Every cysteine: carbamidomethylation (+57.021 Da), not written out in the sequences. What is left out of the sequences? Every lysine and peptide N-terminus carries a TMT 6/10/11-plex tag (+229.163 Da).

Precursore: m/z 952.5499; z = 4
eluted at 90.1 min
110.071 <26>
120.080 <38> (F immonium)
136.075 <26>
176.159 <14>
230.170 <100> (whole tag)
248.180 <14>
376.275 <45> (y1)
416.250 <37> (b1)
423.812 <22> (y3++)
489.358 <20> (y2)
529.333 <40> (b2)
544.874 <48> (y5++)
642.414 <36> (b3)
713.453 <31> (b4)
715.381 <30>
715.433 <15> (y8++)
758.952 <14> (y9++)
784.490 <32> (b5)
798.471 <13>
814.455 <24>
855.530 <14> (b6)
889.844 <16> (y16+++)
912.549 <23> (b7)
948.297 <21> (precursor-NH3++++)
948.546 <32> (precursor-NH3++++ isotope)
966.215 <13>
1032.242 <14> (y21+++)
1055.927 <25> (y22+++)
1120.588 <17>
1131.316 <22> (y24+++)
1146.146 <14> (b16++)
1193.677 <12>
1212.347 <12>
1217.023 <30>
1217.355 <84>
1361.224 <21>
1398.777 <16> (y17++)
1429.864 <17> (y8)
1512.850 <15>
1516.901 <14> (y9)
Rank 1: WLLAAAGVEFEEKFIQSPEDLEKLK (high)
Mods: only the fixed ones
Calculated mass: 3806.1681 Da
Precursor mass error: +0.6 ppm
Intensity explained: 67%
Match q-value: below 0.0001
Stretches of unproven order: F10-Q16, P18-D20, L21-E22

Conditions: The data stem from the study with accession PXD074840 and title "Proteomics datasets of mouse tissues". The sample is from Mus musculus. Sample details: strain: C57BL/6N; sex: male and female mixed in TMT set. The protease here was trypsin. Fragmentation: HCD; instrument: Orbitrap Exploris 240.